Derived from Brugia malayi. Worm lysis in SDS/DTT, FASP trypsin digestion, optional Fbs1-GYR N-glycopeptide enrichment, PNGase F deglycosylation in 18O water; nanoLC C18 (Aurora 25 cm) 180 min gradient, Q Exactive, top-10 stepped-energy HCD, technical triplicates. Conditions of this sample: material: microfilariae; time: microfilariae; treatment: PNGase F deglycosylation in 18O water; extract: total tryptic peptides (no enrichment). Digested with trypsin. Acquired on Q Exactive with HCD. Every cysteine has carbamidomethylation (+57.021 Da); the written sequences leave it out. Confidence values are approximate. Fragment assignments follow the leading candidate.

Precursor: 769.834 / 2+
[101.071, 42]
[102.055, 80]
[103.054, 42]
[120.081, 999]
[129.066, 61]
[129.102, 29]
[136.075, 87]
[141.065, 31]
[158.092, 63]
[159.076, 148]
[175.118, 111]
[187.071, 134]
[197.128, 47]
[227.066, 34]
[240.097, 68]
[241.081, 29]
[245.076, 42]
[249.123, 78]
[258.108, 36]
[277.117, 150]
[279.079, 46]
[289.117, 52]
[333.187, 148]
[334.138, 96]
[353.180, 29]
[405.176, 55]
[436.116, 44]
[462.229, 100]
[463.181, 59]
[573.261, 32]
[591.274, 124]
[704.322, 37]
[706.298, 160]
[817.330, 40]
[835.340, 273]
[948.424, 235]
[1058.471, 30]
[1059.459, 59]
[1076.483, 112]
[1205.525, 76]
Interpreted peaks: 175.118 is y1, 333.187 is y3, 462.229 is y4, 591.274 is y5, 706.298 is y6, 835.340 is y7, 948.424 is y8, 1076.483 is y9, 1205.525 is y10, 187.071 is b2, 334.138 is b3, 463.181 is b4, 704.322 is b6, 158.092 is y1-NH3, 573.261 is y5-H2O, 817.330 is y7-H2O, 1058.471 is y9-H2O, 1059.459 is y9-NH3, 159.076 is a2, 227.066 is internal ED-H2O, 240.097 is internal EQ-H2O, 245.076 is internal ED, 249.123 is internal FE-CO, 258.108 is internal EQ, 277.117 is internal FE, 405.176 is internal FEQ, 101.071 is imm. Q, 102.055 is imm. E, 120.081 is imm. F
Best match: DAFEQLEDEEGTR
Est. probability: 99%
Formula: C63H95N17O28; Bonds covered: 10 of 12; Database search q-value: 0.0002; Residues the ladder does not order: D1-A2, G11-T12